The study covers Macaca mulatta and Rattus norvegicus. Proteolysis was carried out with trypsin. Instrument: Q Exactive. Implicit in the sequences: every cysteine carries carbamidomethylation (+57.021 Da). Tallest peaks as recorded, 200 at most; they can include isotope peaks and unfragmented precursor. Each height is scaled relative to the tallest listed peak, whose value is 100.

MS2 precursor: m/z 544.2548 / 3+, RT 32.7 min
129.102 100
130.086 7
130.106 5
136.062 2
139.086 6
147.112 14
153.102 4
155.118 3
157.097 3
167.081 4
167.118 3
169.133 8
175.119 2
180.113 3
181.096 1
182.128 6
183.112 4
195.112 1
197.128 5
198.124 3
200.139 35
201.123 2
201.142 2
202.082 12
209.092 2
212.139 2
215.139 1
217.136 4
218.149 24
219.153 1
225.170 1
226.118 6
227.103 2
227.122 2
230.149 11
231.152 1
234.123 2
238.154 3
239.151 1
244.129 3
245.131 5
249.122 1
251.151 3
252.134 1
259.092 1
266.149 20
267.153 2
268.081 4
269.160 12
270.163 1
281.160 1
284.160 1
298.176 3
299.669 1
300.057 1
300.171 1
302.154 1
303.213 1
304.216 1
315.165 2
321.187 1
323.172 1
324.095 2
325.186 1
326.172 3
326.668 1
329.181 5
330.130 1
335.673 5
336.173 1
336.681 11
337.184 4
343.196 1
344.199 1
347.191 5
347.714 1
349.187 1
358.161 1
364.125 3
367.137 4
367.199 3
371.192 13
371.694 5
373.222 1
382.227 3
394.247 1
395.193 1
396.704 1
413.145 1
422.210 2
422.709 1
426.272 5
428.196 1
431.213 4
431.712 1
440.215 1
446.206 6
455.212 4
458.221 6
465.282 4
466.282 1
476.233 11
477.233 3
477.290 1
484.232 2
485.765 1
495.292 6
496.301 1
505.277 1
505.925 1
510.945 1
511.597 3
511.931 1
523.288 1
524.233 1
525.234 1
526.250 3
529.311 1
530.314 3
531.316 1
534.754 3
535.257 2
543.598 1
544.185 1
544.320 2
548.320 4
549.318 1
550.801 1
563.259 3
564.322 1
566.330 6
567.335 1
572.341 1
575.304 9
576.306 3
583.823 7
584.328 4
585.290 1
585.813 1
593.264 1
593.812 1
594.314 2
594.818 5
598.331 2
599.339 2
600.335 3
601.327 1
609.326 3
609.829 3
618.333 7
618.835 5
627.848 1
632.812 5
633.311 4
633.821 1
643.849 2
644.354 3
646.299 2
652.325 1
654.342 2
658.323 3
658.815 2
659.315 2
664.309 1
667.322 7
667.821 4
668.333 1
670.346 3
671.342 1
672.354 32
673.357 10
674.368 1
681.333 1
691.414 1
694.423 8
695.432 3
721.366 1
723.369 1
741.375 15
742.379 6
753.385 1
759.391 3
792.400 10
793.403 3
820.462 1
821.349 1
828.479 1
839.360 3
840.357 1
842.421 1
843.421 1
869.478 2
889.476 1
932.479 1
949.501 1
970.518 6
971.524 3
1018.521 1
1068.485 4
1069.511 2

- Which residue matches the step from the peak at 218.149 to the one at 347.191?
  The two peaks differ by 129.042; this matches glutamate (E), residue mass 129.043.

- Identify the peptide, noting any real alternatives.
  AKS[+79.9663]PVTKS[+79.9663]PVEEAK
Est. probability: 0.99

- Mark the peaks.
  y1-H2O	129.102
y1-NH3	130.086
y1-H2O+i	130.106
y1	147.112
int. PV-CO	169.133
b2-H2O	182.128
b2-NH3	183.112
int. PV	197.128
b2	200.139
y2-NH3	201.123
b2+i	201.142
int. TK-H2O	212.139
y2	218.149
y2+i	219.153
int. TK	230.149
int. TK+i	231.152
int. EE	259.092
b3-H3PO4	269.160
b3-H3PO4+i	270.163
int. PVT	298.176
int. PVE	326.172
y3-H2O	329.181
int. EEA	330.130
y6^2	336.681
y6^2+i	337.184
y3	347.191
b7-H3PO4^2	347.714
int. VEE	358.161
int. S[+79.9663]PV	364.125
b3	367.137
y7-H3PO4^2	371.192
y7-H3PO4^2+i	371.694
b7^2	396.704
y11^3	422.210
int. PVTK	426.272
b8-H3PO4^2	431.213
b8-H3PO4^2+i	431.712
int. PVEE	455.212
y4-H2O	458.221
b5-H3PO4	465.282
b5-H3PO4+i	466.282
y4	476.233
y4+i	477.233
y8^2	484.232
y9-H3PO4^2	485.765
prec-H3PO4^3	511.597
prec-H3PO4^3+i	511.931
int. PVEEA	526.250
y9^2	534.754
y9^2+i	535.257
b5	563.259
b6-H3PO4	566.330
b6-H3PO4+i	567.335
y5	575.304
y5+i	576.306
y11-H3PO4^2	583.823
y11-H3PO4^2+i	584.328
int. PVTKS[+79.9663]	593.264
y11^2	632.812
y11^2+i	633.311
b6-H2O	646.299
y6-H2O	654.342
b12-H3PO4^2	658.323
b6	664.309
y12-H3PO4^2	667.322
y12-H3PO4^2+i	667.821
y6	672.354
y6+i	673.357
b7-H3PO4	694.423
b7-H3PO4+i	695.432
y7-H3PO4	741.375
y7-H3PO4+i	742.379
b7	792.400
b7+i	793.403
y7-H2O	821.349
y7	839.360
y7+i	840.357
y8-H3PO4	869.478
y9-H3PO4	970.518
y9-H3PO4+i	971.524
y9	1068.485